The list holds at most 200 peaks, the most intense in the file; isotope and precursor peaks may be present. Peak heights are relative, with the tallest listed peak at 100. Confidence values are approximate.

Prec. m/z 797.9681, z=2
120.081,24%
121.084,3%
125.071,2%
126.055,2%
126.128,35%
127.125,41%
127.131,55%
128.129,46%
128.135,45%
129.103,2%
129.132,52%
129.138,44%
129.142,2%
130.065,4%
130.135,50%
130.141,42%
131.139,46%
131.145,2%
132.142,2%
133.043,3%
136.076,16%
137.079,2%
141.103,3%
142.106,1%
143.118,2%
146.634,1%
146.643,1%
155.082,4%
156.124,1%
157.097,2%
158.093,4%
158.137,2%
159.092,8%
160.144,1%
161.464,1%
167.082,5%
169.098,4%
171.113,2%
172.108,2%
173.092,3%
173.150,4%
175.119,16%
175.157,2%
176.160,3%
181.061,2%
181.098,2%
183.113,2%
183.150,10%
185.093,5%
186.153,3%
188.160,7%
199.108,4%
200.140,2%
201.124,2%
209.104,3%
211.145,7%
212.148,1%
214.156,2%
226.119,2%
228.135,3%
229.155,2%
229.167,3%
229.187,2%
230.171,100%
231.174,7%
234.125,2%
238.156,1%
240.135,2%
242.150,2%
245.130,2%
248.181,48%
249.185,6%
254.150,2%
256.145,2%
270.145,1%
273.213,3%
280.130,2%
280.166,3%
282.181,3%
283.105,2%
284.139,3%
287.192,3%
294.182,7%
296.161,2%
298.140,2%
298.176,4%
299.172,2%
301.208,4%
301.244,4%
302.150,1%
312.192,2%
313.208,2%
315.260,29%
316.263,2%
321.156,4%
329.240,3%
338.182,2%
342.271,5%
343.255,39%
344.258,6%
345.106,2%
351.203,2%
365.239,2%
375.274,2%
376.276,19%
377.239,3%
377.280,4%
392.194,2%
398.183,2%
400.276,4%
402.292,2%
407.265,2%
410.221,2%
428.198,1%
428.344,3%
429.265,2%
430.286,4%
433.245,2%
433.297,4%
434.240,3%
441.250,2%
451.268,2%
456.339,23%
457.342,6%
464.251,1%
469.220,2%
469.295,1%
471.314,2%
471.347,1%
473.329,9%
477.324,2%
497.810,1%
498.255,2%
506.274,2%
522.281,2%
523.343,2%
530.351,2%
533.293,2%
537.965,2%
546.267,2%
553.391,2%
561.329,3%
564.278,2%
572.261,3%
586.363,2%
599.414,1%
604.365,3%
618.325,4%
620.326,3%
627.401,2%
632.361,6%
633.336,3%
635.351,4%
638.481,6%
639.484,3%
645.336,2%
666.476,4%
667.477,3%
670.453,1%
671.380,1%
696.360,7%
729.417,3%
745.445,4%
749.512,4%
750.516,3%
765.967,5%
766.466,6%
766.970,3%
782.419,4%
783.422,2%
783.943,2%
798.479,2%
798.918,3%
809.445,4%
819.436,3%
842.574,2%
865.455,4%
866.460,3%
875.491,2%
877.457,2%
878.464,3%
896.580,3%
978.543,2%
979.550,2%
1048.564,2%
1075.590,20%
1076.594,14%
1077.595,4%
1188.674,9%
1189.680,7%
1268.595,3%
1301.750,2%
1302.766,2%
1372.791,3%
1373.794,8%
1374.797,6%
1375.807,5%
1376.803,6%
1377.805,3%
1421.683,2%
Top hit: [+229.1629]-ILPIM[+15.9949]FPSLYR
Certainty: confident
Not ruled out: n/a
PTMs: a TMT 6/10/11-plex tag on the N-terminus and oxidation on M5; Elemental formula: C74[13C]4H124N15[15N]O17S; Calculated monoisotopic mass: 1593.9156 Da; Mass error: +3.8 ppm; Bonds covered: 9 of 10; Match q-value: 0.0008; Protein: Serine/threonine-protein phosphatase 2A 56 kDa regulatory subunit gamma isoform (Ppp2r5c, Q60996); Position in protein: 366-376; Protein's organism: Mus musculus; Order taken from the database: P7-S8
Peak identities: 175.12 (y1), 338.18 (y2), 451.27 (y3), 635.35 (y5), 782.42 (y6), 343.26 (b1), 456.34 (b2), 553.39 (b3), 666.48 (b4), 158.09 (y1-NH3), 321.16 (y2-NH3), 434.24 (y3-NH3), 618.33 (y5-NH3), 865.46 (y7-CH4SO), 978.54 (y8-CH4SO), 1075.59 (y9-CH4SO), 1188.67 (y10-CH4SO), 749.51 (b5-CH4SO), 896.58 (b6-CH4SO), 315.26 (a1), 428.34 (a2), 638.48 (a4), 765.97 (precursor-CH4SO++), 280.17 (internal PSL-H2O), 298.18 (internal PSL), 120.08 (Imm-F), 136.08 (Imm-Y), 230.17 (cleaved tag), 126.13 (reporter), 127.13 (reporter), 127.13 (reporter), 128.13 (reporter), 128.14 (reporter), 129.13 (reporter), 129.14 (reporter), 129.14 (reporter), 130.14 (reporter), 130.14 (reporter), 131.14 (reporter), 131.15 (reporter), 121.08 (Imm-F isotope), 132.14 (reporter isotope), 137.08 (Imm-Y isotope), 231.17 (cleaved tag isotope), 316.26 (a1 isotope), 344.26 (b1 isotope), 457.34 (b2 isotope), 639.48 (a4 isotope), 667.48 (b4 isotope), 750.52 (b5-CH4SO isotope), 766.47 (precursor-CH4SO++ isotope), 766.97 (precursor-CH4SO++ 2nd isotope), 783.42 (y6 isotope), 866.46 (y7-CH4SO isotope), 979.55 (y8-CH4SO isotope), 1076.59 (y9-CH4SO isotope), 1077.60 (y9-CH4SO 2nd isotope), 1189.68 (y10-CH4SO isotope)

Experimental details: The sample was sourced from Mus musculus. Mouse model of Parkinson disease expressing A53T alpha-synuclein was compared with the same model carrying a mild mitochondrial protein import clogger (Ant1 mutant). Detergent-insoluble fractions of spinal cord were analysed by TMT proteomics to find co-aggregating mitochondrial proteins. Sample conditions: material: spinal cord, Triton X-100 insoluble fraction; extract: 0.5% Triton X-100 insoluble fraction. The protease here was trypsin. The spectra were recorded on Orbitrap Fusion Lumos.